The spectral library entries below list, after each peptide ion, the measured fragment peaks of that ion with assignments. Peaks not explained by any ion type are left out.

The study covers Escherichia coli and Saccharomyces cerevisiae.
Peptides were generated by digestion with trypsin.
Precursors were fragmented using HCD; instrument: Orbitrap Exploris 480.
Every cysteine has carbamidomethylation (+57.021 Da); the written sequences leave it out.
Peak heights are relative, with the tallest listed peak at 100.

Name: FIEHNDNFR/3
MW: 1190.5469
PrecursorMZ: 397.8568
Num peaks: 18
120.081 100 imm(F)
175.119 7 y1
233.164 14 a2
249.098 10 internal EH-H2O
267.109 9 internal EH
322.187 6 y2
380.195 3 internal IEH
392.679 4 y6-H2O²⁺
393.168 4 y6-NH3²⁺
401.684 25 y6²⁺
436.232 7 y3
457.201 14 y7-H2O²⁺
466.206 4 y7²⁺
522.746 4 y8²⁺
551.257 8 y4
648.280 3 y5-NH3
665.295 25 y5
802.355 8 y6
How sure: 0.99

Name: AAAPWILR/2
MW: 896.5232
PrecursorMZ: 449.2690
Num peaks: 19
141.102 19 internal AP-CO
143.082 100 b2
159.092 7 imm(W)
169.097 25 internal AP
175.119 13 y1
214.119 11 b3
256.144 14 internal PW-CO
272.178 6 internal WI-CO
284.140 20 internal PW
288.202 7 y2
300.171 6 internal WI
342.713 98 y5²⁺
397.224 9 internal PWI
401.287 42 y3
587.365 65 y4
667.398 5 y5-NH3
684.418 98 y5
755.456 36 y6
826.495 7 y7
How sure: 0.99

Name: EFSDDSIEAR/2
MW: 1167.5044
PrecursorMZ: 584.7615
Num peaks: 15
120.081 60 imm(F)
175.072 15 internal SD-CO
175.119 34 y1
203.066 14 internal SD
246.156 39 y2
249.124 78 a2
259.108 14 b2-H2O
277.120 10 b2
318.093 13 internal SDD
375.200 32 y3
488.282 22 y4
575.316 54 y5
690.342 42 y6
805.368 32 y7
892.404 100 y8
How sure: 0.99

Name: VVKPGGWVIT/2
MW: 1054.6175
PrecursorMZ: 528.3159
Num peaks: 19
120.066 85 y1
159.092 8 imm(W)
171.149 79 a2
185.165 26 internal VI-CO
199.144 26 b2
212.103 7 internal PGG
213.160 7 internal VI
215.139 18 y2-H2O
233.149 70 y2
362.710 13 b7²⁺
398.182 49 internal PGGW
412.245 7 b8²⁺
497.250 88 internal PGGWV
610.334 19 internal PGGWVI
724.414 100 b7
729.392 16 y7
823.481 93 b8
857.484 42 y8
936.560 8 b9
How sure: 0.99

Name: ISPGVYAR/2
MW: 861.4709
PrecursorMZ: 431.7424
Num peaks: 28
127.087 4 internal PG-CO
129.102 1 internal GV-CO
136.075 1 imm(Y)
155.081 19 internal PG
157.097 5 internal GV
158.092 1 y1-NH3
167.081 1 internal SP-H2O
173.128 26 a2
175.119 8 y1
185.092 2 internal SP
201.123 17 b2
229.129 1 y2-NH3
242.113 1 internal SPG
246.156 3 y2
254.150 7 internal PGV
331.684 100 y6²⁺
366.195 1 y7-H2O²⁺
375.199 4 y7²⁺
392.193 3 y3-NH3
409.219 20 y3
417.212 2 internal PGVY
488.249 1 internal PGVYA
508.287 15 y4
565.309 72 y5
645.335 3 y6-NH3
662.362 63 y6
731.379 1 y7-H2O
749.394 13 y7
How sure: 0.99